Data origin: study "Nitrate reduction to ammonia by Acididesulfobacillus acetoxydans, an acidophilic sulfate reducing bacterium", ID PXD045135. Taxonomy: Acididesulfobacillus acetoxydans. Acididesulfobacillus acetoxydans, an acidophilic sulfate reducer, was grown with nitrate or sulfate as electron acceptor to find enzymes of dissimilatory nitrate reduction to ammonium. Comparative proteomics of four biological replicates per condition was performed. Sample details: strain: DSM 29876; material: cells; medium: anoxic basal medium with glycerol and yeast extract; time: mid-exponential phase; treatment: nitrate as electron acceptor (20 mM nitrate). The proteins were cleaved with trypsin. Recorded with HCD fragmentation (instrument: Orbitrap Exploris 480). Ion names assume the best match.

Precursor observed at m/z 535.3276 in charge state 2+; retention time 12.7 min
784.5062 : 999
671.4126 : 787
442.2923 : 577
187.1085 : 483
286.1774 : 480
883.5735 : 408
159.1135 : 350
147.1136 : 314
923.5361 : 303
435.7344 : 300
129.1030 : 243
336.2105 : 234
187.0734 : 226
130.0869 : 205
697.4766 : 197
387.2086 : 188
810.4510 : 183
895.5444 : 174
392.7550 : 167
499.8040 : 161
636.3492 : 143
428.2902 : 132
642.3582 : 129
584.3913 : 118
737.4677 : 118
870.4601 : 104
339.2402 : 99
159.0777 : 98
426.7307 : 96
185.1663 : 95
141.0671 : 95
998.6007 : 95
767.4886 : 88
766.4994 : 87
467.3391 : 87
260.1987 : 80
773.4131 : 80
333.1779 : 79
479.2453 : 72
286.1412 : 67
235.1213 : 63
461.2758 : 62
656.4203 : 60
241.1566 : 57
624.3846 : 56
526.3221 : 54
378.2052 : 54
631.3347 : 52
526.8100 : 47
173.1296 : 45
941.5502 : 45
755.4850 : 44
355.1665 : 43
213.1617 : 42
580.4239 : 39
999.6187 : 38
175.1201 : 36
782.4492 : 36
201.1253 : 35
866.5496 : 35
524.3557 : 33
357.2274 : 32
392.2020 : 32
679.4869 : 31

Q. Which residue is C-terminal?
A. Lysine, K.

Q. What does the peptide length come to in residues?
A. 10 residues long.

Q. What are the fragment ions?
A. 147.1136 = y1 +K; 260.1987 = y2 +L; 428.2902 = y4 +PA; 584.3913 = y5 +R; 697.4766 = y6 +L; 784.5062 = y7 +S; 392.7550 = y7^2; 883.5735 = y8 +V; 442.2923 = y8^2; 998.6007 = y9 +D; 499.8040 = y9^2; 187.0734 = b2 +AD; 286.1412 = b3 +V; 642.3582 = b6 +SLR; 810.4510 = b8 +PA; 923.5361 = b9 +L; 129.1030 = y1-H2O; 130.0869 = y1-NH3; 766.4994 = y7-H2O; 767.4886 = y7-NH3; 866.5496 = y8-NH3; 355.1665 = b4-H2O; 159.0777 = a2; 895.5444 = a9; 526.3221 = p-H2O^2; 526.8100 = p-NH3^2; 173.1296 = int(SL-CO); 201.1253 = int(SL); 357.2274 = int(SLR)

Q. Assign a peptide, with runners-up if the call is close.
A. ADVSLRPALK, confident, 99%
Probably co-isolated: SVVLPLKKGE, 2+, precursor 535.34. Ions: 187.1085 = b2; 286.1774 = b3; 333.1779 = y3; 461.2758 = y4; 671.4126 = y6